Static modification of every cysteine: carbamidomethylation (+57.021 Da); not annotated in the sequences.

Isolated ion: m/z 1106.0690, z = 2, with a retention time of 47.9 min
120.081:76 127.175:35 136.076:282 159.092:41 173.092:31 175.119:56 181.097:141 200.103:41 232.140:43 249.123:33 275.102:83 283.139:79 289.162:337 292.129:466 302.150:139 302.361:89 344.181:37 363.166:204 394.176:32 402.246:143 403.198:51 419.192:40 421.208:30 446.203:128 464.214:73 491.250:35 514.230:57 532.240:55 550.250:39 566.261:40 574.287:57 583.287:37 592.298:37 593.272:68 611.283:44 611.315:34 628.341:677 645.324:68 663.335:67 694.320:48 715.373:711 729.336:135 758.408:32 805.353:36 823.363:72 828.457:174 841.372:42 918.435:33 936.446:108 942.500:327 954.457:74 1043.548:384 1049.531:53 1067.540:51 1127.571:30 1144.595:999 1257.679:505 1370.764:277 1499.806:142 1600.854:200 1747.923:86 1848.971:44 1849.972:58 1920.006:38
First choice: YQATFTELITTNISPEIGGR
Confidence in the match: 0.99
PTMs: none; Theoretical neutral mass: 2210.1219 Da; Precursor error: +0.7 ppm; Cleavages seen: 17 of 19; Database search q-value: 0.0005; Measured neutral mass: 2210.123 Da
Peak labels:
120.081 76 F immonium
127.175 35 ?
136.076 282 Y immonium
159.092 41 ?
173.092 31 int. AT
175.119 56 y1
181.097 141 ?
200.103 41 int. QA
232.140 43 y2
249.123 33 int. TF
275.102 83 b2-NH3
283.139 79 ?
289.162 337 y3
292.129 466 b2
302.150 139 ?
302.361 89 ?
344.181 37 int. TEL
363.166 204 b3
394.176 32 ?
402.246 143 y4
403.198 51 ?
419.192 40 ?
421.208 30 int. ATFT
446.203 128 b4-H2O
464.214 73 b4
491.250 35 int. FTEL
514.230 57 ?
532.240 55 ?
550.250 39 ?
566.261 40 ?
574.287 57 ?
583.287 37 a5
592.298 37 ?
593.272 68 b5-H2O
611.283 44 b5
611.315 34 y6-NH3
628.341 677 y6
645.324 68 ?
663.335 67 ?
694.320 48 b6-H2O
715.373 711 y7
729.336 135 ?
758.408 32 ?
805.353 36 ?
823.363 72 b7-H2O
828.457 174 y8
841.372 42 b7
918.435 33 ?
936.446 108 b8-H2O
942.500 327 y9
954.457 74 b8
1043.548 384 y10
1049.531 53 b9-H2O
1067.540 51 b9
1127.571 30 y11-NH3
1144.595 999 y11
1257.679 505 y12
1370.764 277 y13
1499.806 142 y14
1600.854 200 y15
1747.923 86 y16
1848.971 44 y17
1849.972 58 y17 13C
1920.006 38 y18

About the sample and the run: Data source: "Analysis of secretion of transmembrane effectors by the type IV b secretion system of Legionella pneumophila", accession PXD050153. The sample was sourced from Legionella pneumophila. Cleaved with trypsin. Fragmentation by HCD; spectra measured on Q Exactive.